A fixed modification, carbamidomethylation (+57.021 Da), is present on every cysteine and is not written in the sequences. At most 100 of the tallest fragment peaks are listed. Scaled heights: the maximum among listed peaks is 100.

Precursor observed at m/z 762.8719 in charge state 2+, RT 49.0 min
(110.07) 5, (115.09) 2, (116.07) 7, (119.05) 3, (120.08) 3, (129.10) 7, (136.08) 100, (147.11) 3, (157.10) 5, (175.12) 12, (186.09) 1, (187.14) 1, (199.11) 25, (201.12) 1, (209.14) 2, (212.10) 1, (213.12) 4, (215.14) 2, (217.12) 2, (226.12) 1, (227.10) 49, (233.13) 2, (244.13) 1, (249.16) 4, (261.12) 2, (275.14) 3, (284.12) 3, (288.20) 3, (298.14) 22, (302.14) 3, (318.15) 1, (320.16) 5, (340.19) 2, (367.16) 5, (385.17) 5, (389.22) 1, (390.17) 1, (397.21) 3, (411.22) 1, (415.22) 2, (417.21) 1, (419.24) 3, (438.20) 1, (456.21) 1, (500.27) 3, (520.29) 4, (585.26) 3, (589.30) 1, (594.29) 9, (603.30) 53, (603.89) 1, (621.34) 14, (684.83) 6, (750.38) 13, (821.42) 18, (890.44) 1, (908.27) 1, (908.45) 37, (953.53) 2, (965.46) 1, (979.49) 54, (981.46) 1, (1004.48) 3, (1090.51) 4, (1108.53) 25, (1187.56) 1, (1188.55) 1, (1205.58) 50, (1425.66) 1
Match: VGYPEASAETTMLR, 0.99
Modified residues: none | Protein match: ATPase, AAA family (MXAN_4678, Q1D3C9) | Protein positions: 171-184 | Organism: Myxococcus xanthus | Measured neutral mass: 1523.729 Da | Residues whose order the peaks leave open: none
Fragment matches:
| m/z | ion |
|---|---|
| 136.08 | imm. Y |
| 979.49 | y9 |
| 603.30 | y11^2 |
| 1205.58 | y11 |
| 227.10 | internal PE |
| 908.45 | y8 |
| 1108.53 | y10 |
| 199.11 | internal PE-28 |
| 298.14 | internal PEA |
| 821.42 | y7 |
| 621.34 | y5 |
| 750.38 | y6 |
| 175.12 | y1 |
| 594.29 | y11-18^2 |
| 129.10 | a2 |
| 684.83 | y12^2 |
| 320.16 | b3 |
| 385.17 | internal PEAS |
| 157.10 | b2 |
| 1090.51 | y10-18 |
| 520.29 | y4 |
| 284.12 | internal AET-18 |
| 288.20 | y2 |
| 302.14 | internal AET |
| 419.24 | y3 |
| 261.12 | internal YP |
| 233.13 | internal YP-28 |
| 389.22 | a4 |
| 890.44 | y8-18 |
| 1188.55 | y11-17 |
| 1187.56 | y11-18 |
| 417.21 | b4 |
| 456.21 | internal PEASA |
| 1425.66 | y13 |
| 390.17 | internal YPE |
| 318.15 | internal GYP |

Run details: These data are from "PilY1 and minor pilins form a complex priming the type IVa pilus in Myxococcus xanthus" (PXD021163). This sample is of Myxococcus xanthus DK 1622 origin. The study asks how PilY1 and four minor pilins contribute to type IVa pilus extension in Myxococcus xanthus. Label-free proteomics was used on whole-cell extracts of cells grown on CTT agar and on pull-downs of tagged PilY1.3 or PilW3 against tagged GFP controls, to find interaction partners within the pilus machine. The sample: strain: DK1622 derivative. The peptides come from proteins digested with trypsin. MS/MS acquired on Q Exactive.